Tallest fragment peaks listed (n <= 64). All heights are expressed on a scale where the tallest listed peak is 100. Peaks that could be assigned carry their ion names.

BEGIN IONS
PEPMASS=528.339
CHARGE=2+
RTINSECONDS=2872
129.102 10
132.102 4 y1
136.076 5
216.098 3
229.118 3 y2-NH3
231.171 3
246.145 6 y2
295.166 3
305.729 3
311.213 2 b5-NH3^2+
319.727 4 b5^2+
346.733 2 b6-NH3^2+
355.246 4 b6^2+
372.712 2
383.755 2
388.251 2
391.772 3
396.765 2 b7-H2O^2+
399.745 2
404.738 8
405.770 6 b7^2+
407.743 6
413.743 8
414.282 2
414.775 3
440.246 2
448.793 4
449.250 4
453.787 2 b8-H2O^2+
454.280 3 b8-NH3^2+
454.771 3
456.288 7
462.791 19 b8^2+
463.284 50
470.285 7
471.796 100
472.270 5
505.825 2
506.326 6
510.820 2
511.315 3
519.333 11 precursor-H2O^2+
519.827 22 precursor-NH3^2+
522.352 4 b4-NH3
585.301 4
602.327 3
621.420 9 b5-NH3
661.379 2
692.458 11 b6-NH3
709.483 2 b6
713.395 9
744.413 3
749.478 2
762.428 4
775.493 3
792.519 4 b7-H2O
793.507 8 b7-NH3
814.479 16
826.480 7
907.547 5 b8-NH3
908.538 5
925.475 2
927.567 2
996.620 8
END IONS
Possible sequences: {"RRILVATNL": "99%"}
Calculated mass: 1054.6611 Da | Share of listed intensity explained: 29% | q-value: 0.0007 | Residues whose order the peaks leave open: R1-V5

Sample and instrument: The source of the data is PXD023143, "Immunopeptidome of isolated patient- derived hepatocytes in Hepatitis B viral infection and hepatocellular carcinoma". organism=Homo sapiens. Experimental condition: extract: HLA-I bound peptides (immunoprecipitation). Was there a digestion step? No, the peptides were measured without protease treatment. Data were collected with HCD fragmentation on Orbitrap Fusion Lumos.